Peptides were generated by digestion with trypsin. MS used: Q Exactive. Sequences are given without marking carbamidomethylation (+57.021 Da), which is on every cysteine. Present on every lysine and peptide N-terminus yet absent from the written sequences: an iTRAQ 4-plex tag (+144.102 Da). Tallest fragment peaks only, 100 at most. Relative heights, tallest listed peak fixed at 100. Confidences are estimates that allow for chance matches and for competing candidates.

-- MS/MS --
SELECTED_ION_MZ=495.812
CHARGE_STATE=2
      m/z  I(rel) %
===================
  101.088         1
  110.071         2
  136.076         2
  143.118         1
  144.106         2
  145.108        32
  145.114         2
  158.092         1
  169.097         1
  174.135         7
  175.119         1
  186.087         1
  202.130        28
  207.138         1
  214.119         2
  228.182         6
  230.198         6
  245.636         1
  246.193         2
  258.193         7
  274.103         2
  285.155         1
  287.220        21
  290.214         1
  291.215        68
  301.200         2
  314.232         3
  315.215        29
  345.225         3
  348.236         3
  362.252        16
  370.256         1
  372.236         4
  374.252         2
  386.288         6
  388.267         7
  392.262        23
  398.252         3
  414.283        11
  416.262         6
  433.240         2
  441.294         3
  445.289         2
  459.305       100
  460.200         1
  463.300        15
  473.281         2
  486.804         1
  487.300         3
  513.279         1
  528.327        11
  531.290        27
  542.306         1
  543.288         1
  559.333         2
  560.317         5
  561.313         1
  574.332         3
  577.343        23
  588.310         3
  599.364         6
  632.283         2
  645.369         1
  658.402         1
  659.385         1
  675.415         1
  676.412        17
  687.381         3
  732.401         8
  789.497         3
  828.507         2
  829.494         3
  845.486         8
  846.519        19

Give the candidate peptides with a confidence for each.
GIVNATK
Probability: 99%

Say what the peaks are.
mz,ion
145.108,whole tag
158.092,int(NA-CO)
174.135,a1
186.087,int(NA)
202.130,b1
214.119,int(VN)
285.155,int(VNA)
287.220,a2
291.215,y1
315.215,b2
374.252,y2-H2O
386.288,a3
392.262,y2
414.283,b3
445.289,y3-H2O
463.300,y3
486.804,precursor-H2O^2
487.300,precursor-NH3^2
528.327,b4
559.333,y4-H2O
560.317,y4-NH3
577.343,y4
599.364,b5
658.402,y5-H2O
659.385,y5-NH3
676.412,y5
789.497,y6

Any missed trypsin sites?
No, none.

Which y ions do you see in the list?
y1, y2, y3, y4, y5 and y6.

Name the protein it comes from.
NADH dehydrogenase [ubiquinone] 1 alpha subcomplex subunit 9, mitochondrial (Ndufa9, Q9DC69), residues 248 to 254.